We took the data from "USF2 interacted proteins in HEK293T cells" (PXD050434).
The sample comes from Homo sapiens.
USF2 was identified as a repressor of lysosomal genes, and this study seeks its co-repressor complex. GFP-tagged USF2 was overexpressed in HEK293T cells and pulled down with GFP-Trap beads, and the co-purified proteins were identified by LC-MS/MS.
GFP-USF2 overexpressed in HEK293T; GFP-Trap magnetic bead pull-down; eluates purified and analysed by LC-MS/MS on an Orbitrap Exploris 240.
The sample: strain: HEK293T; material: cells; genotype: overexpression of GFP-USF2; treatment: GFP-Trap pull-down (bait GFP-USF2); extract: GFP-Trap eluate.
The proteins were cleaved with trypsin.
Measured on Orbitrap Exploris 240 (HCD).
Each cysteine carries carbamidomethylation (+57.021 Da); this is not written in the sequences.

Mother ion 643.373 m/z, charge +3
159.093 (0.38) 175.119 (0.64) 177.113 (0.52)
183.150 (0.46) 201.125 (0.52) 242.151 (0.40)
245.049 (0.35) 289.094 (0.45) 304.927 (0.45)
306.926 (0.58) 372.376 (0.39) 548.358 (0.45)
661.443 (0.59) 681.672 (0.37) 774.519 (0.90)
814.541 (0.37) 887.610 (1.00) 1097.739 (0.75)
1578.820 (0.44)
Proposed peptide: CGAIAEQTPILLLFLLR
How sure: probable
Formula: C89H150N22O23S; Calculated mass: 1927.0965 Da; Matched intensity: 52%; Cleavages seen: 7 of 16; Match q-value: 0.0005; Protein match: Leucine-rich PPR motif-containing protein, mitochondrial (LRPPRC, P42704); Species: Homo sapiens; Observed mass: 1927.097 Da; Order not shown by the fragments: C1-A3, I4-T8, P9-I10, F14-L16
Fragment matches:
- y_1, 175.119
- int(GAI), 242.151
- b_3, 289.094
- y_4, 548.358
- y_5, 661.443
- y_6, 774.519
- y_7, 887.610
- y_9, 1097.739